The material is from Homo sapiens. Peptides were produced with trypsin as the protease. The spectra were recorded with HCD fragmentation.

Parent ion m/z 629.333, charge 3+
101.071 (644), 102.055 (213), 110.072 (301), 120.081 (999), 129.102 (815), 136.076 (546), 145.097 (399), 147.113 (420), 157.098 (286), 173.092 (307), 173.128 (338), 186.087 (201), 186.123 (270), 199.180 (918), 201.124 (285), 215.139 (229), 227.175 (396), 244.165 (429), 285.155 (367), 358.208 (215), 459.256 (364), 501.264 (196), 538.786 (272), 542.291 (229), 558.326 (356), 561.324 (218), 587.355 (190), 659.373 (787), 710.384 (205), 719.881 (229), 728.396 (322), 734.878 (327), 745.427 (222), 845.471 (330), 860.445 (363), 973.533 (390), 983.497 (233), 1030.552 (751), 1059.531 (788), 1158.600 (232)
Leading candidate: TASAGIQVVGDDLTVTNPK
Chance of being right: 0.99
Modifications: none
Calculated monoisotopic mass: 1884.9793 Da
Matched intensity: 42%
Cleavages seen: 10 of 18
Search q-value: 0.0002
From protein: Alpha-enolase (ENO1, P06733)
Protein positions: 308-326
Neutral mass: 1884.977 Da
Labelled peaks:
- 129.102: y1-H2O
- 1059.531: y10
- 659.373: y6
- 101.071: imm Q
- 244.165: y2
- 147.113: y1
- 145.097: a2
- 459.256: y4
- 558.326: y5
- 728.396: b8
- 173.092: b2
- 1158.600: y11
- 358.208: y3
- 710.384: b8-H2O
- 501.264: b6